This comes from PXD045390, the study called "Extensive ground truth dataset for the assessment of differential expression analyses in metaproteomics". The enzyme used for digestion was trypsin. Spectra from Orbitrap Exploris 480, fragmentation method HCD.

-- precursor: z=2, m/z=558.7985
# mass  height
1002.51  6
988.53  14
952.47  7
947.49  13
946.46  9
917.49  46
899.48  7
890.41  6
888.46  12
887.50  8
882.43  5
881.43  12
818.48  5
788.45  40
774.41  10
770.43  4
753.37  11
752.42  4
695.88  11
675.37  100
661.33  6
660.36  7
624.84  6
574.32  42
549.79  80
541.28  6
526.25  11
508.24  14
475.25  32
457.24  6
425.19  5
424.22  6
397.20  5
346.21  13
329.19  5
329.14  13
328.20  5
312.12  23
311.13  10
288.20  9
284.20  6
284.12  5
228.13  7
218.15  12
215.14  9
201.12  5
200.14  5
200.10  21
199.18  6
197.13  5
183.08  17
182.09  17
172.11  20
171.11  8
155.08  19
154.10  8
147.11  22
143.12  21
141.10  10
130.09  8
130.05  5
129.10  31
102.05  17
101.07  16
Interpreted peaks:
y1 +K	147.11
y2 +A	218.15
y3 +Q	346.21
y4 +E	475.25
y5 +V	574.32
y6 +T	675.37
y7 +L	788.45
y8 +E	917.49
y9 +A	988.53
b2 +QA	200.10
b3 +E	329.14
y1-H2O	129.10
y1-NH3	130.09
y2-H2O	200.14
y2-NH3	201.12
y3-H2O	328.20
y4-H2O	457.24
y8-H2O	899.48
b2-H2O	182.09
b2-NH3	183.08
b3-H2O	311.13
b3-NH3	312.12
b4-H2O	424.22
b5-NH3	526.25
b7-H2O	753.37
b8-H2O	881.43
b8-NH3	882.43
b9-H2O	952.47
a1	101.07
a2	172.11
precursor-H2O^2	549.79
internal LT-H2O	197.13
internal LT	215.14
immonium E	102.05
Best candidate: QAELTVEQAK
Probability: 0.99
Not ruled out: none found
Formula: C47H81N13O18
Mass error: +0.2 ppm
Matched intensity: 74%
Bond coverage: 9 of 9
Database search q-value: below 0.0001